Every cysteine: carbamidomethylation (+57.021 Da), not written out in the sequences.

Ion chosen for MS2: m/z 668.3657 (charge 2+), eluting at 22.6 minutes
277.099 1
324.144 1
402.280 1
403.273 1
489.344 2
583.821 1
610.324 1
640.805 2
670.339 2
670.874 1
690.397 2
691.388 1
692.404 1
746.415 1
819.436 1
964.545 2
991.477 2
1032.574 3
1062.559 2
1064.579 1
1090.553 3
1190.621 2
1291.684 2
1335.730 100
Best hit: RYSAIVEDGVVK
How sure: 0.90
Next best: nothing close
Chemical formula: C59H98N16O19
Calculated monoisotopic mass: 1334.7194 Da
Share of listed intensity explained: 81%
Bond coverage: 4 of 11
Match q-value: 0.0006
Source protein: Glutathione-dependent peroxiredoxin (BruAb1_0500, Q57EP3)
Precursor neutral mass: 1334.717 Da
Order not shown by the fragments: R1-V6, D8-G9, V11-K12
Interpreted peaks:
b6: 690.397
b7: 819.436
b9: 991.477
b10: 1090.553
a10: 1062.559
prec: 1335.730

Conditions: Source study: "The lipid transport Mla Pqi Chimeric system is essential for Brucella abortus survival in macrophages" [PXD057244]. Taxon: Brucella abortus. Cells lysed with DDM buffer and sonicated; avidin blocking; MpcA-StrepTag affinity purification on MagStrep XT beads; FASP tryptic digestion; LC-MS/MS on a timsTOF Pro. Sample conditions: material: cell lysate; extract: Strep-tag affinity pull-down of MpcA (MagStrep XT beads). Protease for the digest: trypsin. Source instrument: timsTOF Pro.